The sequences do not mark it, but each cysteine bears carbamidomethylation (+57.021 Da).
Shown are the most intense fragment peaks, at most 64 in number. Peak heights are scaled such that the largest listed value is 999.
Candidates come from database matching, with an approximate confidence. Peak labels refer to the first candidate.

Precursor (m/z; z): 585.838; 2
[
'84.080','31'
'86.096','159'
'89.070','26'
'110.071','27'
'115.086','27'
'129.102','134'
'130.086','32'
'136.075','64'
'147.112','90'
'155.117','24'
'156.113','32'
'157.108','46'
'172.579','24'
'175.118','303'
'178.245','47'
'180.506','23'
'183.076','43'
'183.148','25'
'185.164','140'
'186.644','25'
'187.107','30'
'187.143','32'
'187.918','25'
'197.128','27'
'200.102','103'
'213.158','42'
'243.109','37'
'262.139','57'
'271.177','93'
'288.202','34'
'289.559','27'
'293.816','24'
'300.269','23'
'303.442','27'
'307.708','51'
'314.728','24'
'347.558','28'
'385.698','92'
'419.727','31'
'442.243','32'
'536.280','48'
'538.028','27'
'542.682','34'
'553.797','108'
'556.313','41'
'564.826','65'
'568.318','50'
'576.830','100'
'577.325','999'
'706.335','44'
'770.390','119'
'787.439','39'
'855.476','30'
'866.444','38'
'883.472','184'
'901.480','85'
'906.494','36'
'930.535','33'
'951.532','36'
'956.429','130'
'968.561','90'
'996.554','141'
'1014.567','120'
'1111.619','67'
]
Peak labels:
- 175.12: y1 +R
- 288.20: y2 +I
- 787.44: y8
- 901.48: y9 +N
- 1014.57: y10 +L
- 770.39: b8
- 385.70: b8(2+)
- 883.47: b9 +L
- 442.24: b9(2+)
- 996.55: b10 +I
- 157.11: y1-H2O
- 271.18: y2-NH3
- 866.44: b9-NH3
- 855.48: a9
- 968.56: a10
- 576.83: precursor-H2O(2+)
- 577.33: precursor-NH3(2+)
- 243.11: internal-ANG
- 86.10: imm(L/I)
Interpretation: RLNGSANGLIR, 99%
Intensity explained: 57%

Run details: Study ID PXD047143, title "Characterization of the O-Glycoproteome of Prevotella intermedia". The sample derives from Prevotella intermedia ATCC 25611 = DSM 20706. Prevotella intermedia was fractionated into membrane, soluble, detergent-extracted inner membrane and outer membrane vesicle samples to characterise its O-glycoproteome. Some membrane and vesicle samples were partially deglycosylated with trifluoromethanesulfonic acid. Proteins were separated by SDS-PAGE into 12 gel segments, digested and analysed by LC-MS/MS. Sample details: strain: ATCC 25611. The enzyme used for digestion was trypsin. Instrument of acquisition: Orbitrap Fusion Lumos.